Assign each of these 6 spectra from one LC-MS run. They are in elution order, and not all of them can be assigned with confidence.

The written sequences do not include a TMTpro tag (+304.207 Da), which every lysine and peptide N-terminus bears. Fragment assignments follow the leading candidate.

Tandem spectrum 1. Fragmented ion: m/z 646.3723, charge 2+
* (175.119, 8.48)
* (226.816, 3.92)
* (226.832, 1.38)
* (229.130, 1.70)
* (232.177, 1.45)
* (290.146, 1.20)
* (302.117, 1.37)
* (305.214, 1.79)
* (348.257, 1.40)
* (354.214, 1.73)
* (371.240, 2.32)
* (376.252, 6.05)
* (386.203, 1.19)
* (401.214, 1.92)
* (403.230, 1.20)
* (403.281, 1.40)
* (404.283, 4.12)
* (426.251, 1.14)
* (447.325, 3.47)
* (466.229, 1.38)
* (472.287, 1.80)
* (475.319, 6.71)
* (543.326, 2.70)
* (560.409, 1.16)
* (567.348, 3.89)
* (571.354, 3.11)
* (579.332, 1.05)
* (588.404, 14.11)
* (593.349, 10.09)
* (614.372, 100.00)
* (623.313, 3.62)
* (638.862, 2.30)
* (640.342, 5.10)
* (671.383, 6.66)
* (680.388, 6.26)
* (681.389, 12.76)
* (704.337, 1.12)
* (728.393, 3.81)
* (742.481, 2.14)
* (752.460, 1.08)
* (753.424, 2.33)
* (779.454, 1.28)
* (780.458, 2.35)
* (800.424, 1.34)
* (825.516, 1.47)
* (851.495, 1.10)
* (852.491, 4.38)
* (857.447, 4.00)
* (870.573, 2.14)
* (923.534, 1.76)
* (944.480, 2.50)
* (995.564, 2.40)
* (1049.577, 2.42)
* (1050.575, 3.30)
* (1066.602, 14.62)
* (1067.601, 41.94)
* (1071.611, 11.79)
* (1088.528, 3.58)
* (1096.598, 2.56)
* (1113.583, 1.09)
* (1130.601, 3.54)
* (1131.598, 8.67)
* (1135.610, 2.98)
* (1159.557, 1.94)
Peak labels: 175.119 [y1 +R]; 403.230 [y3 +VE]; 704.337 [y6 +PGM(+15.99)]; 376.252 [b1 +A]; 475.319 [b2 +V]; 588.404 [b3 +L]; 742.481 [b5 +PG]; 386.203 [y3-NH3]; 640.342 [y6-CH4SO]; 753.424 [y7-CH4SO]; 852.491 [y8-CH4SO]; 825.516 [b6-CH4SO]; 348.257 [a1]; 447.325 [a2]; 560.409 [a3]; 614.372 [prec-CH4SO++]; 305.214 [intact tag]
Match: AVLPGM(+15.99)VER
Match confidence: fairly high
Mods: oxidation on M6
Elemental formula: C50[13C]7H99N13[15N]2O16S
Monoisotopic mass: 1290.7290 Da
Looks chimeric with: VYNVAGSSGEGAATPVR/3 at m/z 647.01, with 371.240 [y3]; 472.287 [y4]; 543.326 [y5]; 567.348 [b2]; 671.383 [y7]; 681.389 [b3]; 780.458 [b4]; 800.424 [y8]; 851.495 [b5]; 857.447 [y9]; 944.480 [y10]; 1088.528 [y12]

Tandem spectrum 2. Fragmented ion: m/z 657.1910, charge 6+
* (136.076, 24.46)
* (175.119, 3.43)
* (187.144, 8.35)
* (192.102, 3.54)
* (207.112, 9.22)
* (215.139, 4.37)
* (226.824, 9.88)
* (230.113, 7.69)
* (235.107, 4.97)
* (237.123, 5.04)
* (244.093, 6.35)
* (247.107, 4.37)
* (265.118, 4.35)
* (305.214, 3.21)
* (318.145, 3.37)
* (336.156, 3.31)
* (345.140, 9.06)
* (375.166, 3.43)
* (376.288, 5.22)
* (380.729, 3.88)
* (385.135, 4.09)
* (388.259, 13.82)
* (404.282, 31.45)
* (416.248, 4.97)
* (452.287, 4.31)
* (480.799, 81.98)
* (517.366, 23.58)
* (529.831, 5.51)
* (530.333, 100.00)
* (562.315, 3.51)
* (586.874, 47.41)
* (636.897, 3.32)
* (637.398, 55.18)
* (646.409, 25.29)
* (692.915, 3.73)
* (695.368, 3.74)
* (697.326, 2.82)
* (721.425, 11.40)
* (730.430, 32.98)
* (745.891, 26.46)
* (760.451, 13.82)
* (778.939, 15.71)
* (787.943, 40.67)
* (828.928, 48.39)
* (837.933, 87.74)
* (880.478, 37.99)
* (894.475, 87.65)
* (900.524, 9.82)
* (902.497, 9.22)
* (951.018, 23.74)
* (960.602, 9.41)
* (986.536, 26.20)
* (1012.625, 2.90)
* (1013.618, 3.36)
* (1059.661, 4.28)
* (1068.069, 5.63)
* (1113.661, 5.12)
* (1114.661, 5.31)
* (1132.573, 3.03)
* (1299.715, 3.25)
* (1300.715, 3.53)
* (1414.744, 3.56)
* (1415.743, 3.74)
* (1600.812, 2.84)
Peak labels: 175.119 [y1 +R]; 226.824 [y3+++ +AK]; 388.259 [y4++ +P]; 452.287 [y5++ +Q]; 480.799 [y6++ +G]; 1059.661 [y7 +V]; 530.333 [y7++]; 586.874 [y8++ +L]; 637.398 [y9++ +T]; 730.430 [y11++ +GE]; 787.943 [y12++ +D]; 902.497 [y14++ +TQ]; 404.282 [b1 +V]; 517.366 [b2 +L]; 646.409 [b3 +E]; 760.451 [b4 +N]; 1132.573 [b8]; 695.368 [b10++ +RT]; 745.891 [b11++ +T]; 837.933 [b13++ +PS]; 894.475 [b14++ +I]; 951.018 [b15++ +I]; 986.536 [b16++ +A]; 1068.069 [b17++ +Y]; 692.915 [y10-H2O++]; 721.425 [y11-H2O++]; 778.939 [y12-H2O++]; 828.928 [b13-H2O++]; 376.288 [a1]; 187.144 [int(TL-CO)]; 207.112 [int(AY-CO)]; 215.139 [int(TL)]; 230.113 [int(TQ)]; 235.107 [int(AY)]; 237.123 [int(YT-CO)]; 244.093 [int(EN)]; 247.107 [int(YT-H2O)]; 265.118 [int(YT)]; 318.145 [int(AYT-H2O)]; 336.156 [int(AYT)]; 345.140 [int(TQD)]; 136.076 [Y immonium]; 305.214 [intact tag]
Match: VLENAEGDRTTPSIIAYTQDGETLVGQPAKR
Match confidence: high
Mods: only the fixed ones
Elemental formula: C158[13C]14H283N43[15N]4O57
Monoisotopic mass: 3937.1042 Da

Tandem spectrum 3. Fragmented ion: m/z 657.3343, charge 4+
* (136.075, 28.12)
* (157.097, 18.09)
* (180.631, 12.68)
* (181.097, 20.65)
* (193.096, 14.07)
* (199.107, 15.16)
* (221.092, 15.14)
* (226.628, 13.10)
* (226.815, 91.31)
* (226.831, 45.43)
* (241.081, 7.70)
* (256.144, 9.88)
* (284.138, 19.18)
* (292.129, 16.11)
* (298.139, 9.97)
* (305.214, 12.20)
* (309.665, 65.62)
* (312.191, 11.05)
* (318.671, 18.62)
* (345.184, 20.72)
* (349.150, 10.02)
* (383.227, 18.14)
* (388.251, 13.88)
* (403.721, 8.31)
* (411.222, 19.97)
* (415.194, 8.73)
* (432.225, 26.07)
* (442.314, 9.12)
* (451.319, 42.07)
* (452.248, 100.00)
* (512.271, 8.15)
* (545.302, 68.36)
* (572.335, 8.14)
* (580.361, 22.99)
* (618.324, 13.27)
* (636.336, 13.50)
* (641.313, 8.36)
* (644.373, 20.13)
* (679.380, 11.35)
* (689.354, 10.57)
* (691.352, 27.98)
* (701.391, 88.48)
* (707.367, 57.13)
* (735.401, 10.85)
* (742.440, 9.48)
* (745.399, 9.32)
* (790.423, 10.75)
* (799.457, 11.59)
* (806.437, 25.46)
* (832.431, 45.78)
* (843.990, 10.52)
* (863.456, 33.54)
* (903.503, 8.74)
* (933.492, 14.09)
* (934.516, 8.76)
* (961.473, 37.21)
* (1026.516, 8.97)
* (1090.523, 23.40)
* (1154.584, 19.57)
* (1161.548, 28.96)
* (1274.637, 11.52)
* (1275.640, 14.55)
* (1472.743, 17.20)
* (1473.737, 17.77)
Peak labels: 432.225 [y3 +QER]; 545.302 [y4 +L]; 644.373 [y5 +V]; 701.391 [y6 +G]; 832.431 [y7 +M]; 961.473 [y8 +E]; 1090.523 [y9 +E]; 1161.548 [y10 +A]; 1274.637 [y11 +L]; 1472.743 [y13 +PT]; 452.248 [b1 +M(+15.99)]; 636.336 [b3 +PS]; 707.367 [b4 +A]; 806.437 [b5 +V]; 863.456 [b6 +G]; 1026.516 [b7 +Y]; 1154.584 [b8 +Q]; 415.194 [y3-NH3]; 572.335 [b3-CH4SO]; 618.324 [b3-H2O]; 689.354 [b4-H2O]; 742.440 [b5-CH4SO]; 799.457 [b6-CH4SO]; 157.097 [int(VG)]; 181.097 [int(PT-H2O)]; 193.096 [int(GY-CO)]; 199.107 [int(PT)]; 221.092 [int(GY)]; 292.129 [int(YQ)]; 312.191 [int(PTL)]; 349.150 [int(GYQ)]; 383.227 [int(PTLA)]; 512.271 [int(PTLAE)]; 641.313 [int(PTLAEE)]; 136.075 [Y immonium]; 305.214 [intact tag]; 1275.640 [y11 M+1]; 1473.737 [y13 M+1]
Match: M(+15.99)PSAVGYQPTLAEEMGVLQER
Match confidence: high
Mods: oxidation on M1
Elemental formula: C107[13C]7H185N27[15N]2O37S2
Monoisotopic mass: 2625.3103 Da

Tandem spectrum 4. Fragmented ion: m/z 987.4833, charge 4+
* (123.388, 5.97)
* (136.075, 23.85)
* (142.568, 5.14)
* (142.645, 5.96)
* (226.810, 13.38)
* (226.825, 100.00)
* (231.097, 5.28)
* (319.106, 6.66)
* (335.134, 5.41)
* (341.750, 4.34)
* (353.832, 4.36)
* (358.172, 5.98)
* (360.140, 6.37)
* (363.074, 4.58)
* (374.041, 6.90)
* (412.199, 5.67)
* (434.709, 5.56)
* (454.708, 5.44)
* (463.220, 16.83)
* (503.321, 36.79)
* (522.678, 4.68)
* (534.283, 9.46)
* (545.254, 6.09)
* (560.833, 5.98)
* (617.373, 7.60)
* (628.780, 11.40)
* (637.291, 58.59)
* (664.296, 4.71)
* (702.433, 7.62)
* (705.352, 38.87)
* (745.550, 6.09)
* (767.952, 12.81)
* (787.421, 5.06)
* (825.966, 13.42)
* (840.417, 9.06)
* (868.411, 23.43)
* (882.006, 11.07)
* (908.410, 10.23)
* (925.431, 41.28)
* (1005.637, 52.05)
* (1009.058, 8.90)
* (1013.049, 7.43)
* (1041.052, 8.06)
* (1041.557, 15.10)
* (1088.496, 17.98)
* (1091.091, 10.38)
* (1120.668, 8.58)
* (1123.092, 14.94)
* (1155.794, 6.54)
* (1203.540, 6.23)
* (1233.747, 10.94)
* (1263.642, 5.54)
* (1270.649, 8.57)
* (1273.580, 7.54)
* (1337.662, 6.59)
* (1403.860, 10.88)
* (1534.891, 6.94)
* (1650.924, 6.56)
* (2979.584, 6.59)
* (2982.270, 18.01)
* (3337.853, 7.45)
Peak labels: 1005.637 [y6]; 503.321 [y6++]; 1120.668 [y7 +D]; 560.833 [y7++]; 1233.747 [y8 +L]; 617.373 [y8++]; 1403.860 [y10 +GI]; 702.433 [y10++]; 1534.891 [y11 +M]; 767.952 [y11++]; 882.006 [y13++ +ID]; 1041.052 [y16++ +GNM(+15.99)]; 1337.662 [y21++]; 534.283 [b3 +GGD]; 705.352 [b5 +GN]; 868.411 [b6 +Y]; 925.431 [b7 +G]; 1088.496 [b8 +Y]; 1273.580 [b10 +NA]; 1009.058 [y16-CH4SO++]; 908.410 [b7-NH3]; 840.417 [a6]; 231.097 [int(TE)]; 319.106 [int(GNM(+15.99))]; 335.134 [int(GNY)]; 358.172 [int(NAAT)]; 360.140 [int(TEE)]; 136.075 [Y immonium]; 1041.557 [y16++ M+1]
Match: GGDGNYGYNAATEEYGNM(+15.99)IDMGILDPTKVTR
Match confidence: fairly high
Mods: oxidation on M18
Elemental formula: C157[13C]14H266N40[15N]4O58S2
Monoisotopic mass: 3945.9010 Da

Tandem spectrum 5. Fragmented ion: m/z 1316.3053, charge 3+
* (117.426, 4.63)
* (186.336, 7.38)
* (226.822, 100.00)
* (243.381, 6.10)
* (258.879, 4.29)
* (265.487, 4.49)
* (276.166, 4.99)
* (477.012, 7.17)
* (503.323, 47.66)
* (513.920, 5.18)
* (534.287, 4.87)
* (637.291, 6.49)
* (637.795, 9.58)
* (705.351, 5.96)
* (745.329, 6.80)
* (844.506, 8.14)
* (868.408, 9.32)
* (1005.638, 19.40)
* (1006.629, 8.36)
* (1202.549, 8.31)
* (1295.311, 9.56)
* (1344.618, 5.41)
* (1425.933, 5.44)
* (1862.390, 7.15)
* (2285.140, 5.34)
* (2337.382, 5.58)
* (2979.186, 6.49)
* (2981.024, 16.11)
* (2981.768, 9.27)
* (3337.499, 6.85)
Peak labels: 276.166 [y2 +TR]; 1005.638 [y6]; 503.323 [y6++]; 534.287 [b3 +GGD]; 705.351 [b5 +GN]; 868.408 [b6 +Y]; 1202.549 [b9 +GYN]; 1344.618 [b11 +AA]
Match: GGDGNYGYNAATEEYGNMIDM(+15.99)GILDPTKVTR
Match confidence: very low
Could also be: GGDGNYGYNAATEEYGNM(+15.99)IDMGILDPTKVTR, very low
Same sequence; the site is what is uncertain.

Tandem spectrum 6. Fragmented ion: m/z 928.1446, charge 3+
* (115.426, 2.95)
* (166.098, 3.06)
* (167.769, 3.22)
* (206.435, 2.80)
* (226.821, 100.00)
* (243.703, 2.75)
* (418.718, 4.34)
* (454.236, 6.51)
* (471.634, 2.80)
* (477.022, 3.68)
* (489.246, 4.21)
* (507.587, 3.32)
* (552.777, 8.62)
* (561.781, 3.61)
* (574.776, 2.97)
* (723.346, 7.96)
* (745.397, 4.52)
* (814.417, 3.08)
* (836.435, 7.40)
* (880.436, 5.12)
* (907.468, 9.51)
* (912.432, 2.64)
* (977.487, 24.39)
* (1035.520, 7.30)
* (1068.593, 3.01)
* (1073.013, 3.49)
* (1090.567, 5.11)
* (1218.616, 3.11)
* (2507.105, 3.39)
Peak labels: 880.436 [y8]; 977.487 [y9 +P]; 489.246 [y9++]; 1090.567 [y10 +L]; 1218.616 [y11 +Q]; 723.346 [b4]; 836.435 [b5 +L]; 907.468 [b6 +A]; 1035.520 [b7 +Q]
Match: SESDLAQSLDTLQLPPGVTMGYR
Match confidence: fairly high
Mods: only the fixed ones
Elemental formula: C114[13C]7H197N29[15N]2O41S
Monoisotopic mass: 2781.4180 Da

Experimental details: Digested with trypsin. Spectra were acquired on Orbitrap Fusion Lumos.